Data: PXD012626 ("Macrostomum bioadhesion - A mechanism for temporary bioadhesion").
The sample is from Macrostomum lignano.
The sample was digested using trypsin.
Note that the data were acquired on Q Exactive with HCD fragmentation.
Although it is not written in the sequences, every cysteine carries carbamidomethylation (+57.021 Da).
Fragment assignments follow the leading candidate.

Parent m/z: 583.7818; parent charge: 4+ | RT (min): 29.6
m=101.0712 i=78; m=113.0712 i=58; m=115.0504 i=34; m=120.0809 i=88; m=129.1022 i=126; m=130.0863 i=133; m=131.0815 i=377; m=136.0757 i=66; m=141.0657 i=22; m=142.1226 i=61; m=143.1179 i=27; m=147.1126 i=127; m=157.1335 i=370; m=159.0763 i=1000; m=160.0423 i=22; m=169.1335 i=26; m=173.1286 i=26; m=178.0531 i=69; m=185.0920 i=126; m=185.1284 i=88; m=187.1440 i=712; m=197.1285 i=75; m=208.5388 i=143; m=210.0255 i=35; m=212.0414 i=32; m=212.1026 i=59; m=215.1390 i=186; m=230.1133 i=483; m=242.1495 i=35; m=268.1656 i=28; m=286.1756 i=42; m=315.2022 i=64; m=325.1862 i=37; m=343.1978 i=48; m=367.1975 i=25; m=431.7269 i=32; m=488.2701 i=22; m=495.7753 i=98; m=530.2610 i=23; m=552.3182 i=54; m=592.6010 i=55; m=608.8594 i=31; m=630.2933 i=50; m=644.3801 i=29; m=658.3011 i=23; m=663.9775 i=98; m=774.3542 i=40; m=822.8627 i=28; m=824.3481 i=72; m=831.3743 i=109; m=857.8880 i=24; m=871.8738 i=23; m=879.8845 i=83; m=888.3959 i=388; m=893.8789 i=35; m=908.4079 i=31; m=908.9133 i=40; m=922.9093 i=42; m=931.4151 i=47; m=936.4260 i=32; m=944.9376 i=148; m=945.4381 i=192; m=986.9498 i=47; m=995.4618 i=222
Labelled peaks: 101.07 -> imm(Q) | 129.10 -> y1-H2O | 130.09 -> y1-NH3 | 131.08 -> a2 | 136.08 -> imm(Y) | 141.07 -> b2-H2O | 147.11 -> y1 | 157.13 -> int. AI-CO | 159.08 -> b2 | 185.13 -> int. AI | 187.14 -> int. IT-CO | 197.13 -> int. IT-H2O | 212.10 -> b3-H2O | 215.14 -> int. IT | 230.11 -> b3 | 242.15 -> int. GAI | 268.17 -> int. AIT-H2O | 286.18 -> int. AIT | 315.20 -> a4 | 325.19 -> b4-H2O | 343.20 -> b4 | 367.20 -> y3 | 530.26 -> y4 | 592.60 -> y13+++ | 630.29 -> y14+++ | 663.98 -> y15+++ | 774.35 -> y11++ | 822.86 -> y12-NH3++ | 831.37 -> y12++ | 879.88 -> y13-NH3++ | 888.40 -> y13++ | 936.43 -> y14-NH3++ | 944.94 -> y14++ | 945.44 -> b9 | 986.95 -> y15-NH3++ | 995.46 -> y15++
Peptide candidates:
1. TGAITLNNCRQACWRYGYK | 99%
Elemental formula: C100H154N32O29S2; Theoretical neutral mass: 2331.1001 Da; Share of listed intensity explained: 81%; Measured neutral mass: 2331.098 Da; Order taken from the database: T1-G2, R10-R15, G17-Y18